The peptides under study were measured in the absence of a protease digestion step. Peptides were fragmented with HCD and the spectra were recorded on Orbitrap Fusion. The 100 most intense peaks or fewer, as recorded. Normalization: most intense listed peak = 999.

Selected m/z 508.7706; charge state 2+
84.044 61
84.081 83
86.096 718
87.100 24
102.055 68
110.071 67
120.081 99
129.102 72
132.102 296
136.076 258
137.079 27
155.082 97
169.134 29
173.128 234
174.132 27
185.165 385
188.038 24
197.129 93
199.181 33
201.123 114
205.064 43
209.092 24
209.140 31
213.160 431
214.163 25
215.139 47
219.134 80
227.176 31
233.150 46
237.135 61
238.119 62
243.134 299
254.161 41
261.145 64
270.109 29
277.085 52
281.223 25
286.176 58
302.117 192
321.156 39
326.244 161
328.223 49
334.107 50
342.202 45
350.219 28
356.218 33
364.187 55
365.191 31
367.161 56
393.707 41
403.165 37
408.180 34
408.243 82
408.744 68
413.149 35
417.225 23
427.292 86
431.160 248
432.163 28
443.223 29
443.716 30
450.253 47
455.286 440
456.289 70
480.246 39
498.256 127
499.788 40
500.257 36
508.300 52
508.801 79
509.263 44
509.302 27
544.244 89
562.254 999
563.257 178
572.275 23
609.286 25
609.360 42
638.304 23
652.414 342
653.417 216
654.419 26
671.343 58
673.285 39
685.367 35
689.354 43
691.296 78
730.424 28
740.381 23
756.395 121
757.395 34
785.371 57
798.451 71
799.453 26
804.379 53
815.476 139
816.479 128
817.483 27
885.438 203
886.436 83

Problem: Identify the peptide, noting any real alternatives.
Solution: VLLEPGM(+15.99)EL
Match confidence: 99%

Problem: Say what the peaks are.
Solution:
562.254,y5
86.096,immonium L/I
455.286,b4
213.160,b2
185.165,a2
243.134,y2-H2O
132.102,y1
431.160,int. EPGM(+15.99)
885.438,b8
302.117,int. PGM(+15.99)
563.257,y5 M+1
326.244,b3
498.256,y5-CH4SO
756.395,b7
155.082,int. PG
544.244,y5-H2O
427.292,a4
886.436,b8 M+1
691.296,y6
456.289,b4 M+1
102.055,immonium E
261.145,y2
84.044,immonium E-H2O
804.379,y7
277.085,int. M(+15.99)E
334.107,int. GM(+15.99)E
205.064,int. GM(+15.99)
609.360,b6
673.285,y6-H2O
500.257,parent-NH3++
408.180,y3
757.395,b7 M+1
356.218,int. LLE
199.181,int. LL-CO
227.176,int. LL
432.163,int. EPGM(+15.99) M+1
214.163,b2 M+1
87.100,immonium L/I M+1
740.381,y7-CH4SO

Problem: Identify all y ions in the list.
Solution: y1, y2, y3, y5, y6 and y7.

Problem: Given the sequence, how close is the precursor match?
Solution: The calculated m/z is 508.7703, so the error is +0.7 ppm.

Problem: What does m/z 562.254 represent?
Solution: The identity of the m/z 562.254 peak is y5: the last 5 residues (PGMEL), charge 1+.